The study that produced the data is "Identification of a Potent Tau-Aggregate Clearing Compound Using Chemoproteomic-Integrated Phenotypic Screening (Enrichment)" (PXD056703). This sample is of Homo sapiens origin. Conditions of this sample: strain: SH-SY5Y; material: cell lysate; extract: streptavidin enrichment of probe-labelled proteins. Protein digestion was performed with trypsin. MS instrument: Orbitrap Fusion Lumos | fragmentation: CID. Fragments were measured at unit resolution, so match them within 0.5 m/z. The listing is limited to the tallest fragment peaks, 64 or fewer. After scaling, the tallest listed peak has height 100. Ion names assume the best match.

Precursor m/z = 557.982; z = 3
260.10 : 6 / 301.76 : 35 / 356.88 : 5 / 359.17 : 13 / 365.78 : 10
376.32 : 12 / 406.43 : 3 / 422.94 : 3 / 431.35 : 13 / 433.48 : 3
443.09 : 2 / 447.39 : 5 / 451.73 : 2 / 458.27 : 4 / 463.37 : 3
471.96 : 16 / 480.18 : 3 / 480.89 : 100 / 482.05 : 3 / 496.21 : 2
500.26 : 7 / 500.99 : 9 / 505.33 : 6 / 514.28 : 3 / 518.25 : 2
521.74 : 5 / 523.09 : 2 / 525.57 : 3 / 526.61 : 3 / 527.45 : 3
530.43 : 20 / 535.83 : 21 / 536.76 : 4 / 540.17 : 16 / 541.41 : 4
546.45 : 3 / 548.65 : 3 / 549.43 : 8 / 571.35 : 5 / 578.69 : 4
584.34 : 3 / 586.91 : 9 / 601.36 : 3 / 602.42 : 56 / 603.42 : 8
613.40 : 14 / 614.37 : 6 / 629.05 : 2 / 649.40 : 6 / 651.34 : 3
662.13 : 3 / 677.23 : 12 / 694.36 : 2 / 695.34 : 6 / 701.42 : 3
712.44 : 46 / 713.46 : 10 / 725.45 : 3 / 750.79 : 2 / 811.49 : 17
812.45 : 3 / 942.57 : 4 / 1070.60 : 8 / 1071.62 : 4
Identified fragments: 376.32 (y_1 +K[+229.1629]), 505.33 (y_2 +E), 602.42 (y_3 +P), 301.76 (y_3++), 365.78 (y_4++ +Q), 431.35 (y_5++ +M), 480.89 (y_6++ +V), 530.43 (y_7++ +V), 586.91 (y_8++ +L), 500.26 (b_5), 613.40 (b_6 +L), 712.44 (b_7 +V), 811.49 (b_8 +V), 942.57 (b_9 +M), 1070.60 (b_10 +Q), 535.83 (b_10++), 471.96 (b_9++ or y_6-H2O++), 603.42 (y_3 isotope), 614.37 (b_6 isotope), 812.45 (b_8 isotope), 1071.62 (b_10 isotope)
Possible sequences:
  VSQGQLVVMQPEK[+229.1629]: firm
PTMs: a TMT 6/10/11-plex tag on K13
Formula: C70[13C]4H127N18[15N]O22S
Intensity explained: 68%
Cleavages seen: 8 of 12
Organism: Homo sapiens
Observed mass: 1670.924 Da